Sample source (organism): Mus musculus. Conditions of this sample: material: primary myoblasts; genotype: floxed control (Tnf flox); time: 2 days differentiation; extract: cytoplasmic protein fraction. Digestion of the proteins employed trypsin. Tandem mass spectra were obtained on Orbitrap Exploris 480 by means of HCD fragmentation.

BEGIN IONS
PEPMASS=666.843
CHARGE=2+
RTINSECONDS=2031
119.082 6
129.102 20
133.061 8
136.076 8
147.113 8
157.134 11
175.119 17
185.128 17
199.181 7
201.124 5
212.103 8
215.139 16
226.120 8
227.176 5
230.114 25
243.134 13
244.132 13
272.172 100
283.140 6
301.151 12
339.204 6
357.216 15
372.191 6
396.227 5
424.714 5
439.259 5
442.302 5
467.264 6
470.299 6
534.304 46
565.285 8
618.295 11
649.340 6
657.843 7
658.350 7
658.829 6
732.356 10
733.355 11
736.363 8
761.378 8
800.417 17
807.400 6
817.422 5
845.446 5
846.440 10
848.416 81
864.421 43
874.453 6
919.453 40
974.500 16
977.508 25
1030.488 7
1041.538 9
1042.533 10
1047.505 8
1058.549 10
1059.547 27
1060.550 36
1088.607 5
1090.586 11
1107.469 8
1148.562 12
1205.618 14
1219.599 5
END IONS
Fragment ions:
ion	m/z
y7	848.416
y8	919.453
y1-H2O	129.102
b2	185.128
y10	1148.562
internal-ATQ	301.151
a2	157.134
y6-H2O	733.355
y9	1047.505
y5	565.285
y1	147.113
precursor-H2O++ iso1	658.350
y9-NH3	1030.488
precursor-H2O++	657.843
internal-ATQA	372.191
internal-ATQ-H2O	283.140
b5-H2O	467.264
b4-H2O	396.227
y7++	424.714
y11	1219.599
ID: LATQAPWSTTEK
Certainty: 0.99
Modified residues: none
Molecular formula: C59H93N15O20
Monoisotopic mass: 1331.6721 Da
Bond coverage: 7 of 11
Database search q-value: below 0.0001
Residues whose order the peaks leave open: P6-W7, S8-E11
Another precursor seems to contribute: KDILGASDPYVR (2+), giving y1 175.119, b3 357.216, b4 470.299, y4 534.304, y6 736.363, b8 800.417, y7 807.400, y8 864.421, y9 977.508, y10 1090.586, y11 1205.618